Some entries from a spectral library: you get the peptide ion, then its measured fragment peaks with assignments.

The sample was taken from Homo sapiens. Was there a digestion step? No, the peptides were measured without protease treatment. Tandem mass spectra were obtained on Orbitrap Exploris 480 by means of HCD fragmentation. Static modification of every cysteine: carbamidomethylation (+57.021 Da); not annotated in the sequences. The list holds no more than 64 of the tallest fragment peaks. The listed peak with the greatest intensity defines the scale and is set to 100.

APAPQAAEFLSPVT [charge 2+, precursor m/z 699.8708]
110.071 17
116.071 10
120.067 10 y1
120.081 41 immonium F
129.091 12
129.102 77
130.050 9
136.076 13
141.103 14 a2
147.102 17
157.098 12
165.068 29
167.081 9
169.098 16 b2
169.134 93
172.109 18
173.129 7
183.114 10
185.092 17
197.129 100
201.124 15 y2-H2O
213.906 8
219.135 14 y2
226.120 24
240.135 10 b3
263.890 8
266.149 11 int PAP
284.161 21 int SPV
297.156 21 int APQ
298.178 23 y3-H2O
316.188 69 y3
317.186 10
328.176 8
330.182 8
345.181 15
363.191 12
368.194 21 int APQA
394.209 12 int PAPQ
403.221 18 y4
465.246 16 b5
497.234 16 int PQAAE
507.972 12
516.256 9
520.991 11
536.285 26 b6
537.278 12
601.341 11
644.309 10 int PQAAEF
657.416 9
665.323 15
671.424 11
672.370 25
681.295 15
681.420 57
681.855 12
682.328 32
736.367 38 b8
757.390 9
858.132 10
883.434 50 b9
996.524 20 b10
1065.553 47 b11-H2O
1066.535 22 b11-NH3
1083.545 14 b11
How sure: almost certain, 99%